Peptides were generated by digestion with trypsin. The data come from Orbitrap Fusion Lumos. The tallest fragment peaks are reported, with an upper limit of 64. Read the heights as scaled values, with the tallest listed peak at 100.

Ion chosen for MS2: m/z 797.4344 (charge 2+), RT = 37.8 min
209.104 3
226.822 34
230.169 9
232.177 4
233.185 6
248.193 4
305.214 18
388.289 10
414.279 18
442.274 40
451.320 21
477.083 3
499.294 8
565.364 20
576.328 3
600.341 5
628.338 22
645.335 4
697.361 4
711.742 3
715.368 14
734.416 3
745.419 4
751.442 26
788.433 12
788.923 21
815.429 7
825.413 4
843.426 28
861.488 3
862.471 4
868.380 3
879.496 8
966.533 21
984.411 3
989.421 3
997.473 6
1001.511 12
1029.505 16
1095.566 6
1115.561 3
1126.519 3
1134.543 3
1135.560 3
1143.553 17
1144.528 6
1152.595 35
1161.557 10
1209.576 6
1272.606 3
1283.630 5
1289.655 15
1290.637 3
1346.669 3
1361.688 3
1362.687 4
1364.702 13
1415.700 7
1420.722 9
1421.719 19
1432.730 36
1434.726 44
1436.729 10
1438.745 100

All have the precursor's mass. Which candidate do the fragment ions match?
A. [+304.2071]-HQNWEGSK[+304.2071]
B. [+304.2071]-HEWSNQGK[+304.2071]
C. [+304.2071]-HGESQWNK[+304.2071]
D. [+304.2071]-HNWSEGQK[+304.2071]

Final answer: C, [+304.2071]-HGESQWNK[+304.2071]. Matched b and y ions stand at 4 for A, 4 for B, 14 for C and 4 for D.

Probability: 99%
Interpreted peaks: 305.21: tag ion, 414.28: a(1), 442.27: b(1), 451.32: y(1), 499.29: b(2), 565.36: y(2), 600.34: a(3), 628.34: b(3), 697.36: b(4)-H2O, 715.37: b(4), 734.42: y(3)-NH3, 751.44: y(3), 788.43: p-H2O²⁺, 788.92: p-NH3²⁺, 815.43: a(5), 825.41: b(5)-H2O, 843.43: b(5), 861.49: y(4)-H2O, 862.47: y(4)-NH3, 879.50: y(4), 966.53: y(5), 1001.51: a(6), 1029.51: b(6), 1095.57: y(6), 1115.56: a(7), 1126.52: b(7)-NH3, 1135.56: y(7)-NH3, 1143.55: b(7), 1152.60: y(7)